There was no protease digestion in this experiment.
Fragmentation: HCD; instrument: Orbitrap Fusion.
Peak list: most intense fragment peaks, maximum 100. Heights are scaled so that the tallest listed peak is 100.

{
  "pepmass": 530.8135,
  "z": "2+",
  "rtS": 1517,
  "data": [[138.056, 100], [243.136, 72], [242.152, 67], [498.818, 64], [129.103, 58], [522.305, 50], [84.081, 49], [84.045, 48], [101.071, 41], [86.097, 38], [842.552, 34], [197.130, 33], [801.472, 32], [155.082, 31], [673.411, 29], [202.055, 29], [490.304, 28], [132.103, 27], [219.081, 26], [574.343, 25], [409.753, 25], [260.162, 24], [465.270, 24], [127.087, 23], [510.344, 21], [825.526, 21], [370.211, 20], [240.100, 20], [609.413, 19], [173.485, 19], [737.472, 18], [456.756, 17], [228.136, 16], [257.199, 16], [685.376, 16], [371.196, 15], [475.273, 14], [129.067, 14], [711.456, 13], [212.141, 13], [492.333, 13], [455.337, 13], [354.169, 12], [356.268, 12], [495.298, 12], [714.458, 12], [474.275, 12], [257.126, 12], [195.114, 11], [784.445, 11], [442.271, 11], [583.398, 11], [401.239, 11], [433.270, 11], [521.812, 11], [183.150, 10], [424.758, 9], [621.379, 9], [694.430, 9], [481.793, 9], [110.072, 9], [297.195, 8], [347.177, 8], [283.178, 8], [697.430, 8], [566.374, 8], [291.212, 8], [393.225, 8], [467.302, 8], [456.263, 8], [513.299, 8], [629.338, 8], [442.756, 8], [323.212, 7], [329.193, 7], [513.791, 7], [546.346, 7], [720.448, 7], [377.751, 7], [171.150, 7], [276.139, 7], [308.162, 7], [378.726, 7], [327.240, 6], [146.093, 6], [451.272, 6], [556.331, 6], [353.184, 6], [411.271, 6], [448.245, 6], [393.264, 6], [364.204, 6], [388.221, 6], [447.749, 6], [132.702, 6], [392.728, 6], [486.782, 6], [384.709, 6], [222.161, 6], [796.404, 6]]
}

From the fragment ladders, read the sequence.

Precursor: m/z 530.8135; charge: 2+; neutral mass: 1059.612 Da.

Series: y; read from: C-terminus; start: water plus a proton (19.018):
y1 132.103: +113.085 = L/I
y2 260.162: +128.059 = Q
y3 388.221: +128.059 = Q
y 714.458: +326.237 = an unresolved gap
y 842.552: +128.094 = K
Whole peptide (MH+) minus the last y ion: 218.07 = a gap consistent with A + M(+15.99), or M + S

Stepping through the b ions from the N-terminus, beginning from a proton (1.007):
b2 219.081: +218.074 = a gap consistent with A + M(+15.99), or M + S
b3 347.177: +128.096 = K
b4 475.273: +128.096 = K
b5 574.343: +99.070 = V
b6 673.411: +99.068 = V
b7 801.472: +128.061 = Q
Interval from the last b ion to the full peptide (MH+ less H2O): 241.14 = a gap consistent with L/I + Q

The steps fix (218.074 Da)KKVVQQL, where a mass stands for residues that they leave open. Read L as L or I.

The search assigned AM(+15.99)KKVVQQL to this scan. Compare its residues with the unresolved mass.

218.074 = AM(+15.99) (calculated 218.073)
Whole peptide: calculated 1059.611 Da, measured 1059.612.

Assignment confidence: very high, 99%
Fragment matches: [(243.136, "y2-NH3"), (242.152, "y2-H2O"), (498.818, "parent-CH4SO(2+)"), (522.305, "parent-NH3(2+)"), (84.081, "immonium K-NH3"), (84.045, "immonium Q-NH3"), (101.071, "immonium Q"), (86.097, "immonium L/I"), (842.552, "y7"), (801.472, "b7"), (155.082, "b2-CH4SO"), (673.411, "b6"), (132.103, "y1"), (219.081, "b2"), (574.343, "b5"), (260.162, "y2"), (465.270, "b8(2+)"), (510.344, "b5-CH4SO"), (825.526, "y7-NH3"), (370.211, "y3-H2O"), (609.413, "b6-CH4SO"), (737.472, "b7-CH4SO"), (456.756, "b8-NH3(2+)"), (371.196, "y3-NH3"), (475.273, "b4"), (455.337, "internal-KKVV"), (356.268, "internal-KKV"), (495.298, "y8(2+)"), (714.458, "y6"), (784.445, "b7-NH3"), (401.239, "b7(2+)"), (521.812, "parent-H2O(2+)"), (347.177, "b3"), (283.178, "b3-CH4SO"), (697.430, "y6-NH3"), (456.263, "b8-H2O(2+)"), (546.346, "a5"), (327.240, "internal-KVV"), (556.331, "b5-H2O"), (411.271, "b4-CH4SO"), (388.221, "y3"), (392.728, "b7-NH3(2+)"), (486.782, "y8-NH3(2+)")]